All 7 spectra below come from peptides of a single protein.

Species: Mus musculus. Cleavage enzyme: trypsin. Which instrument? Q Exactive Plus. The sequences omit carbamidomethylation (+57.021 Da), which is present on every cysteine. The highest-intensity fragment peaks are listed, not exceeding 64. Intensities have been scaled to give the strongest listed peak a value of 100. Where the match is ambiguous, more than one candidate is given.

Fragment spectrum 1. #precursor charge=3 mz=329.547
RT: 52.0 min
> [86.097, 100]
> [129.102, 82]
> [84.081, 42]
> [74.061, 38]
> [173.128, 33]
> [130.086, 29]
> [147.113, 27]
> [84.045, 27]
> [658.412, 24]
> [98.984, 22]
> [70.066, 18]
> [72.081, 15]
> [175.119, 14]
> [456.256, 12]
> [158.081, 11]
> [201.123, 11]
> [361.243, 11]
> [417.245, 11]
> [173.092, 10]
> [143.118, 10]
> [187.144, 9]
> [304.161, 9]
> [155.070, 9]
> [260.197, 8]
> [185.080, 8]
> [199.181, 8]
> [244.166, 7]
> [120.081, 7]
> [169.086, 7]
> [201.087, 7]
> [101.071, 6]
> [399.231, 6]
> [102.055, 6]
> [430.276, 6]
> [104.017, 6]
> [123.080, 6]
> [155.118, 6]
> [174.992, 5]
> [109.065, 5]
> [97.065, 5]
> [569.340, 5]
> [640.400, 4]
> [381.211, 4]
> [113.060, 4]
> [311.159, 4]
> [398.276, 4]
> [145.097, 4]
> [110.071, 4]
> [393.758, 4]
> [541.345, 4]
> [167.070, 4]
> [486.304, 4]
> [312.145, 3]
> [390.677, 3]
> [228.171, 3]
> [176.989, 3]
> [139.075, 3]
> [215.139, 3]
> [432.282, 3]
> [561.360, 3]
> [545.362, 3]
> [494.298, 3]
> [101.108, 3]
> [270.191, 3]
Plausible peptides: {"TVKPSLTLK": "99%"}
Labelled peaks:
y(1)+: 147.113
y(1)++: 74.061
y(2)+: 260.197
y(3)+: 361.243
y(5)+: 561.360
y(6)+: 658.412
y(7)++: 393.758
b(2)+: 201.123
y(1)-H2O+: 129.102
y(1)-NH3+: 130.086
y(6)-H2O+: 640.400
a(2)+: 173.128
int(LT-CO): 187.144
int(LT): 215.139
int(VK): 228.171
Imm-P: 70.066
Imm-V: 72.081
Imm-K-NH3: 84.081
Imm-L/I: 86.097
Imm-K: 101.108
Probable second peptide in the scan: RIEGLIER/3 at m/z 329.20, with y(1)+ 175.119, b(2)+ 270.191, y(2)+ 304.161, b(3)+ 399.231, y(3)+ 417.245, b(4)+ 456.256, b(5)+ 569.340

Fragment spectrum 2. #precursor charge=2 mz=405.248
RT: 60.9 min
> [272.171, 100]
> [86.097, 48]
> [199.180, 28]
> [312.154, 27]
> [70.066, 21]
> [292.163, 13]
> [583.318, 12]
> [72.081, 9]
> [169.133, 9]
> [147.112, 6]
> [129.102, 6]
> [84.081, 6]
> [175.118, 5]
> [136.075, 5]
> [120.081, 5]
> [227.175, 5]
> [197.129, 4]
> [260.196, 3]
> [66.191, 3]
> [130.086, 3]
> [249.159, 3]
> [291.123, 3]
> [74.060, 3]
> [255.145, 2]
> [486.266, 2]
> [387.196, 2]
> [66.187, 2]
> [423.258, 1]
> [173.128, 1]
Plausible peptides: {"LLPVDPR": "99%"}
Labelled peaks:
y(1)+: 175.118
y(2)+: 272.171
y(3)+: 387.196
y(4)+: 486.266
y(5)+: 583.318
y(5)++: 292.163
b(2)+: 227.175
y(2)-NH3+: 255.145
a(2)+: 199.180
int(PV-CO): 169.133
int(PV): 197.129
int(PVD): 312.154
Imm-P: 70.066
Imm-V: 72.081
Imm-L/I: 86.097

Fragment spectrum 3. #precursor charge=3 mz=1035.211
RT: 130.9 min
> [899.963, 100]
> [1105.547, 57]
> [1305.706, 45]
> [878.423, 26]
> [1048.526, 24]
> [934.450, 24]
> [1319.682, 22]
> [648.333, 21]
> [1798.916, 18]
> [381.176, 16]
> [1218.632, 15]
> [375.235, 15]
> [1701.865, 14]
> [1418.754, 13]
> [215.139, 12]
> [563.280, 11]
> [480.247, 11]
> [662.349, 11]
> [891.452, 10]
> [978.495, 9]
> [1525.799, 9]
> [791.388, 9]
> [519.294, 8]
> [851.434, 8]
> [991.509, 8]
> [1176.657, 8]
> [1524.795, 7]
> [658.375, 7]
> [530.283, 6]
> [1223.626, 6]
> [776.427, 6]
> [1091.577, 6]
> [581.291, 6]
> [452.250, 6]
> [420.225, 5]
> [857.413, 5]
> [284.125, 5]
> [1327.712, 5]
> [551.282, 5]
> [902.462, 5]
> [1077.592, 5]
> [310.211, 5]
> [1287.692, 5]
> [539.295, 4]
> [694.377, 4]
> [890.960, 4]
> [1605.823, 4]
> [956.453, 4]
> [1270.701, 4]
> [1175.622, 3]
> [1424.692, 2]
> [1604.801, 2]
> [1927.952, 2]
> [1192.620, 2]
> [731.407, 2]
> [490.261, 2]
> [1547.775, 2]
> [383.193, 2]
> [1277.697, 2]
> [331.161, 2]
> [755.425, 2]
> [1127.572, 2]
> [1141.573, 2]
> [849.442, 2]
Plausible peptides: {"ITLSDKPPPQVEPPGEVTLGGLSETADSLR": "99%"}
Labelled peaks:
y(3)+: 375.235
y(4)+: 490.261
y(6)+: 662.349
y(7)+: 791.388
y(8)+: 878.423
y(9)+: 991.509
y(10)+: 1048.526
y(11)+: 1105.547
y(12)+: 1218.632
y(13)+: 1319.682
y(14)+: 1418.754
y(15)+: 1547.775
y(16)+: 1604.801
y(17)+: 1701.865
y(17)++: 851.434
y(18)+: 1798.916
y(18)++: 899.963
y(19)+: 1927.952
y(24)++: 1223.626
b(2)+: 215.139
b(5)+: 530.283
b(6)+: 658.375
b(7)+: 755.425
b(10)+: 1077.592
b(10)++: 539.295
b(11)+: 1176.657
b(12)+: 1305.706
y(18)-H2O++: 890.960
y(18)-NH3++: 891.452
b(3)-H2O+: 310.211
int(PGE): 284.125
int(SDK): 331.161
int(EPPG): 381.176
int(PGEV): 383.193
int(PPPQ): 420.225
int(PPGEV): 480.247
int(PPPQV): 519.294
int(PPQVE): 551.282
int(PPGEVT): 581.291
int(PPPQVE): 648.333

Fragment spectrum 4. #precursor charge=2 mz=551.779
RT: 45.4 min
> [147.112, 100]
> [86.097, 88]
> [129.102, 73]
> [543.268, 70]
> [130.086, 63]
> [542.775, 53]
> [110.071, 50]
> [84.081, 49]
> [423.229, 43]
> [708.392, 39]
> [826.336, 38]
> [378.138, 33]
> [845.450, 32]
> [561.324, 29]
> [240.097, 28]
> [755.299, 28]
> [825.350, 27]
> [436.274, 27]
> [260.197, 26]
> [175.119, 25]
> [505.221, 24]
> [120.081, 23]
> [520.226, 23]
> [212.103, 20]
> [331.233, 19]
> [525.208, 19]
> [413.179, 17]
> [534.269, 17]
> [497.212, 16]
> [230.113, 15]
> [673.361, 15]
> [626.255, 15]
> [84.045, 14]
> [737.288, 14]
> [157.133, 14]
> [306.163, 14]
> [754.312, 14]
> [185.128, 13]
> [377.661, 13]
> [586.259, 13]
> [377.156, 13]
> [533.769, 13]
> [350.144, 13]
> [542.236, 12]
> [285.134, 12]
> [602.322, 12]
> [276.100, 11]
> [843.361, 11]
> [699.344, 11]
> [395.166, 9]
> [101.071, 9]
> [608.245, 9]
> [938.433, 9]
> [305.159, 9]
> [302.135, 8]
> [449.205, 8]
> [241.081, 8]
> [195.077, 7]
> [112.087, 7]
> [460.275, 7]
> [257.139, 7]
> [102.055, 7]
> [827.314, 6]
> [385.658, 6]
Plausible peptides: {"QEHFTEALK": "99%"}
Labelled peaks:
y(1)+: 147.112
y(2)+: 260.197
y(3)+: 331.233
y(4)+: 460.275
y(5)+: 561.324
y(6)+: 708.392
y(7)+: 845.450
y(7)++: 423.229
b(3)+: 395.166
b(4)+: 542.236
b(7)+: 843.361
y(1)-H2O+: 129.102
y(1)-NH3+: 130.086
b(2)-H2O+: 240.097
b(2)-NH3+: 241.081
b(3)-H2O+: 377.156
b(3)-NH3+: 378.138
b(4)-NH3+: 525.208
b(5)-NH3+: 626.255
b(6)-H2O+: 754.312
b(6)-NH3+: 755.299
b(6)-H2O++: 377.661
b(7)-H2O+: 825.350
b(7)-NH3+: 826.336
b(7)-H2O++: 413.179
b(8)-H2O+: 938.433
a(1)+: 101.071
a(2)+: 230.113
parent-H2O++: 542.775
parent-NH3++: 543.268
int(AL-CO): 157.133
int(AL): 185.128
int(HF-CO): 257.139
int(HF): 285.134
int(TEA): 302.135
int(FTEA): 449.205
Imm-E-H2O: 84.045
Imm-K-NH3: 84.081
Imm-L/I: 86.097
Imm-E: 102.055
Imm-H: 110.071
Imm-F: 120.081

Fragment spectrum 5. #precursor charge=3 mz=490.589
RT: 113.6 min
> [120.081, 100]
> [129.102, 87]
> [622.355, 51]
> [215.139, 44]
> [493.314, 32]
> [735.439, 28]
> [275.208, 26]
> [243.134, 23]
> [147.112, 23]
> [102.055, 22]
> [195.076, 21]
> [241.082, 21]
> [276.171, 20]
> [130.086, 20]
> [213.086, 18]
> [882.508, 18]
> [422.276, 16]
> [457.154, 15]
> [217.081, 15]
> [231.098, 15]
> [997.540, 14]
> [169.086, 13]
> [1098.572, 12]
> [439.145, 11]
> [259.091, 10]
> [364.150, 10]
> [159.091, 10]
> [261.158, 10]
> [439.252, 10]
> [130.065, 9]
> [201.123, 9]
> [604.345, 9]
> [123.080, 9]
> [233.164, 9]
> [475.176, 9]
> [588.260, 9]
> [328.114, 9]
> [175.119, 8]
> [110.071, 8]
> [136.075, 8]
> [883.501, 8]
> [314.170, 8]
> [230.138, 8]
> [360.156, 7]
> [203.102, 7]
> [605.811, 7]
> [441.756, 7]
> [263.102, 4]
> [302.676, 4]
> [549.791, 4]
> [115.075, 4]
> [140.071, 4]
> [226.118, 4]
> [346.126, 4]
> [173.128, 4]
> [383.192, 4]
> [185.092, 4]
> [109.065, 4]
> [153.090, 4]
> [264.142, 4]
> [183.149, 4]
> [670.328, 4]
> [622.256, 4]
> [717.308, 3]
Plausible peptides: {"IEETDFLEAFKK": "99%"}
Labelled peaks:
y(1)+: 147.112
y(2)+: 275.208
y(3)+: 422.276
y(4)+: 493.314
y(5)+: 622.355
y(6)+: 735.439
y(7)+: 882.508
y(7)++: 441.756
y(8)+: 997.540
y(9)+: 1098.572
y(9)++: 549.791
b(2)+: 243.134
y(1)-H2O+: 129.102
y(1)-NH3+: 130.086
y(5)-H2O+: 604.345
y(5)-H2O++: 302.676
y(11)-NH3++: 670.328
b(6)-H2O+: 717.308
a(2)+: 215.139
int(ET-CO): 203.102
int(ET-H2O): 213.086
int(TD): 217.081
int(ET): 231.098
int(FL-CO): 233.164
int(EE-H2O): 241.082
int(EE): 259.091
int(FL): 261.158
int(DF): 263.102
int(FK): 276.171
int(LEA): 314.170
int(ETD-H2O): 328.114
int(ETD): 346.126
int(TDF): 364.150
Imm-E: 102.055
Imm-F: 120.081

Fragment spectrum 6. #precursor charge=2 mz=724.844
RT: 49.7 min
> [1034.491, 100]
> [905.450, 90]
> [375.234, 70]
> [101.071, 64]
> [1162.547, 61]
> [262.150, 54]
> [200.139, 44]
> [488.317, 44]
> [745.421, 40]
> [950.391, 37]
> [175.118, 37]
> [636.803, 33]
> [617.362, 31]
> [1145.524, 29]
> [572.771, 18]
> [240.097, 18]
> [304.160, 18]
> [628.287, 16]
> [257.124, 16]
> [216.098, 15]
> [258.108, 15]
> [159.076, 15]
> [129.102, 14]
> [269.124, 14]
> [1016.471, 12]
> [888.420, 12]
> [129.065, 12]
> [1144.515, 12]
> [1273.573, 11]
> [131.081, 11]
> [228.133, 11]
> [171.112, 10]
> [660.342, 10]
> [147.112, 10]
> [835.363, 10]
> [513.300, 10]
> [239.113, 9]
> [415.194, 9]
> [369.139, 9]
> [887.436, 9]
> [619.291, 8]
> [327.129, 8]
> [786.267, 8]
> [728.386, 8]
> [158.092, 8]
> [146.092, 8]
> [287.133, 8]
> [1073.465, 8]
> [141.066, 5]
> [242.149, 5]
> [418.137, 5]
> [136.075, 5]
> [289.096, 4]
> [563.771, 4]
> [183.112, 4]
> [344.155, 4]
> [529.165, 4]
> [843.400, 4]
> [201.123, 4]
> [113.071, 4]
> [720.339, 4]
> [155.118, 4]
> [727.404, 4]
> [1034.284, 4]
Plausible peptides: {"ASQQECQEILSR": "99%"}
Labelled peaks:
y(1)+: 175.118
y(2)+: 262.150
y(3)+: 375.234
y(4)+: 488.317
y(5)+: 617.362
y(6)+: 745.421
y(7)+: 905.450
y(8)+: 1034.491
y(9)+: 1162.547
b(2)+: 159.076
b(3)+: 287.133
b(4)+: 415.194
y(1)-NH3+: 158.092
y(6)-H2O+: 727.404
y(6)-NH3+: 728.386
y(7)-H2O+: 887.436
y(7)-NH3+: 888.420
y(8)-H2O+: 1016.471
y(9)-NH3+: 1145.524
y(9)-H2O++: 572.771
y(10)-NH3+: 1273.573
y(10)-H2O++: 636.803
b(2)-H2O+: 141.066
b(3)-H2O+: 269.124
a(2)+: 131.081
int(LS-H2O): 183.112
int(LS): 201.123
int(SQ): 216.098
int(QE-H2O): 240.097
int(QQ): 257.124
int(QE): 258.108
int(CQ): 289.096
int(SQQ): 344.155
int(QEC): 418.137
Imm-Q: 101.071

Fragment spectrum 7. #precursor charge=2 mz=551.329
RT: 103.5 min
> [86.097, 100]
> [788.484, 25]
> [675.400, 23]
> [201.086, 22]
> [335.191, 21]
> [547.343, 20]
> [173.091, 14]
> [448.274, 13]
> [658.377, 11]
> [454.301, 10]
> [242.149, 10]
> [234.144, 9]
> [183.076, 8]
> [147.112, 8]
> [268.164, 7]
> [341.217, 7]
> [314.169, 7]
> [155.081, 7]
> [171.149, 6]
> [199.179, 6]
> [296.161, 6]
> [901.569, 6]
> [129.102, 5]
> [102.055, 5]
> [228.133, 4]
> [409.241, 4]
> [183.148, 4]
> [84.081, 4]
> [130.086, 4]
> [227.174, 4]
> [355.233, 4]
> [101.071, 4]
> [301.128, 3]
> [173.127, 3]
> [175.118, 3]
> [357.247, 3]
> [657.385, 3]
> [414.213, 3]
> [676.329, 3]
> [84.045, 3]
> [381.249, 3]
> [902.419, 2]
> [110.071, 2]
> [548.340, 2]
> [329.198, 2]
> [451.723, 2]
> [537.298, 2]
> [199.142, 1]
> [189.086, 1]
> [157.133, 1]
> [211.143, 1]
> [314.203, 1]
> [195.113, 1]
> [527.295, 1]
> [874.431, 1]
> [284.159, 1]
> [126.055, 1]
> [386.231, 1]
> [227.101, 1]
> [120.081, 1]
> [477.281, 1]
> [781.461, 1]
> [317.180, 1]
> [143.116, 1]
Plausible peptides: {"EAILQVITSK": "99%"}
Labelled peaks:
y(1)+: 147.112
y(2)+: 234.144
y(3)+: 335.191
y(4)+: 448.274
y(5)+: 547.343
y(6)+: 675.400
y(7)+: 788.484
y(8)+: 901.569
b(2)+: 201.086
b(3)+: 314.169
y(1)-H2O+: 129.102
y(1)-NH3+: 130.086
y(3)-H2O+: 317.180
y(6)-H2O+: 657.385
y(6)-NH3+: 658.377
y(6)-H2O++: 329.198
y(7)-NH3++: 386.231
b(2)-H2O+: 183.076
b(3)-H2O+: 296.161
b(4)-H2O+: 409.241
b(5)-H2O+: 537.298
a(1)+: 102.055
a(2)+: 173.091
int(TS): 189.086
int(IL-CO): 199.179
int(IL): 227.174
int(QV): 228.133
int(LQ): 242.149
int(VIT): 314.203
int(LQV): 341.217
int(ILQ): 355.233
Imm-E-H2O: 84.045
Imm-K-NH3: 84.081
Imm-L/I: 86.097
Imm-Q: 101.071
Probable second peptide in the scan: YHILVEGDGIPPPIK/3 at m/z 549.98, with b(2)+ 301.128, y(3)+ 357.247, b(3)+ 414.213, y(4)+ 454.301, b(4)+ 527.295

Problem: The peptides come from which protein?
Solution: ATPase family gene 2 protein homolog B (Afg2b, A0A7N9VSG0).

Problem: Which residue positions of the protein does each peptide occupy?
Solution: LLPVDPR (16-22), ITLSDKPPPQVEPPGEVTLGGLSETADSLR (177-206), EAILQVITSK (370-379), IEETDFLEAFKK (427-438), ASQQECQEILSR (604-615), QEHFTEALK (711-719), TVKPSLTLK (720-728).

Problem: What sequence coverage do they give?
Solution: A total of 89 of 747 residues (12%).